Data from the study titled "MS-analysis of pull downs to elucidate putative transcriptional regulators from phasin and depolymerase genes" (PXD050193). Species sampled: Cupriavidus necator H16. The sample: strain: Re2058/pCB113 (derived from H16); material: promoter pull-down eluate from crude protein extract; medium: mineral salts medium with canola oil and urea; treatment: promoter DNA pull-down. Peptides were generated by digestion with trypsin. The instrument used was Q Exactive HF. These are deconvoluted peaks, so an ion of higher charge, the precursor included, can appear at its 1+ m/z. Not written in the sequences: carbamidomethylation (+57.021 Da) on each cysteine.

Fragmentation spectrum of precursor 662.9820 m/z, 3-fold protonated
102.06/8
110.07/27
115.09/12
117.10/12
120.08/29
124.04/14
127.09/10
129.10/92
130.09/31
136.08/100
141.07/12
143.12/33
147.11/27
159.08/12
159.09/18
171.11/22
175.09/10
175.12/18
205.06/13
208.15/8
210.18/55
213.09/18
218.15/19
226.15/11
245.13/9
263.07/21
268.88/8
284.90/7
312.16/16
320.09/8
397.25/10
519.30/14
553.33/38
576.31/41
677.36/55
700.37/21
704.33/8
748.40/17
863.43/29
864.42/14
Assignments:
y1 147.11
y2 218.15
y5 519.30
y6 576.31
y7 677.36
y8 748.40
b2 226.15
b5 553.33
b6 700.37
b7 863.43
y1-H2O 129.10
y1-NH3 130.09
b2-H2O 208.15
TG-H2O internal 141.07
TG internal 159.08
GM[+15.9949] internal 205.06
PD internal 213.09
PF internal 245.13
M[+15.9949]D internal 263.07
PDV internal 312.16
GM[+15.9949]D internal 320.09
Imm-F 120.08
Imm-Y 136.08
ID: KPDVIM[+15.9949]YGGM[+15.9949]DATGGPFAK
Chance of being right: 99%
Calculated mass: 1985.9227 Da; Bonds covered: 10 of 18; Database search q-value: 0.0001; Source protein: ABC-type transporter, periplasmic component: HAAT family (livK2, Q0K7B6); Protein's organism: Cupriavidus necator